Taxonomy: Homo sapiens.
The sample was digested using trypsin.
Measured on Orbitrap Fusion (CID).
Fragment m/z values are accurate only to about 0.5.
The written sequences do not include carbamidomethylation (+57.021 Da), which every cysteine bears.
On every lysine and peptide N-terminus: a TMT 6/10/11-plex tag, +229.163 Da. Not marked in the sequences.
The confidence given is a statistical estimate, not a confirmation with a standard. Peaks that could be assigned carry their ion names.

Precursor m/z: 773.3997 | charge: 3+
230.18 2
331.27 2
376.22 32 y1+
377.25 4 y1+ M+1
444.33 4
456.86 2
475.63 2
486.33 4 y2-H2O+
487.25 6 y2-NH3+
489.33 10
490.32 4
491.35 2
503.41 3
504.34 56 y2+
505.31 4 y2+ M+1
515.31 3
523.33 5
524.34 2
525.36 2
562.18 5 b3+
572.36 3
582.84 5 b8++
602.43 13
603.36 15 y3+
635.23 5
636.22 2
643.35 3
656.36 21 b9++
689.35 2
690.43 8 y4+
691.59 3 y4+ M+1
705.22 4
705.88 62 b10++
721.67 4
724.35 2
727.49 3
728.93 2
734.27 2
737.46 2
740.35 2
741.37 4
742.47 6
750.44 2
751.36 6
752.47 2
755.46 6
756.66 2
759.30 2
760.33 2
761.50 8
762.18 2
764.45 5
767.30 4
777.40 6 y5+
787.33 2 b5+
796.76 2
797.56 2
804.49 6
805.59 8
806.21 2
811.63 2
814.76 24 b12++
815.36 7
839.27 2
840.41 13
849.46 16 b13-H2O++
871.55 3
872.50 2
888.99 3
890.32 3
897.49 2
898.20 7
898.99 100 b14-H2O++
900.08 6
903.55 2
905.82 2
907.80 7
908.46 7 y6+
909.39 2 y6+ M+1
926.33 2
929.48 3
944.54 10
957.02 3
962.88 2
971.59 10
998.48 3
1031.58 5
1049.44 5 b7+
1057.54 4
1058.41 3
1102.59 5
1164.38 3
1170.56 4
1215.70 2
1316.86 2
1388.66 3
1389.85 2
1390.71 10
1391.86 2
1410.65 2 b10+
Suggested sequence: CTAPQYVDFVMSSVQK (99%)
Modifications: only the fixed ones; Elemental formula: C97[13C]8H166N22[15N]2O30S2; Calculated mass: 2317.1852 Da; Mass error: -3.4 ppm; Bonds covered: 11 of 15; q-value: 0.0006